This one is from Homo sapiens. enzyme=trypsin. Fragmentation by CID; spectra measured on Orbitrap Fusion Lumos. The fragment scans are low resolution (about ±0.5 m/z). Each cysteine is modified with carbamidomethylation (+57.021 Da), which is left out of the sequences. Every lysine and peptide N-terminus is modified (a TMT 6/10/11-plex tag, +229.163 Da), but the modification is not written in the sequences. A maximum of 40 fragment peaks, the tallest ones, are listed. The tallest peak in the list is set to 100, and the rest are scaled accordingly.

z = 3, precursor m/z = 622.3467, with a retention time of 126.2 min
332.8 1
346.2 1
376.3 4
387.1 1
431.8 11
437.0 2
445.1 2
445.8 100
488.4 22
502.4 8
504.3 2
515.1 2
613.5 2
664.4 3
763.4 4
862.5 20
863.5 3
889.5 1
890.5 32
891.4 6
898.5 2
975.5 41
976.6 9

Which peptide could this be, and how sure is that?
AVTDFVIPECQK (confidence 0.99)

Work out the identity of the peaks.
445.8: y_5^2
975.5: b_7
890.5: y_5
488.4: b_7^2
862.5: b_6
431.8: b_6^2
976.6: b_7 M+1
502.4: y_6^2
891.4: y_5 M+1
763.4: b_5
376.3: y_1
863.5: b_6 M+1
664.4: y_3
504.3: y_2

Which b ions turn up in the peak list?
b5, b6 and b7.

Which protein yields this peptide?
Mis18-binding protein 1 (MIS18BP1, Q6P0N0), residues 677 to 688.

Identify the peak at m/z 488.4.
m/z 488.4 represents b_7^2, namely the first 7 residues (AVTDFVI), charge 2+.

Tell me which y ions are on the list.
y1, y2, y3, y5 and y6.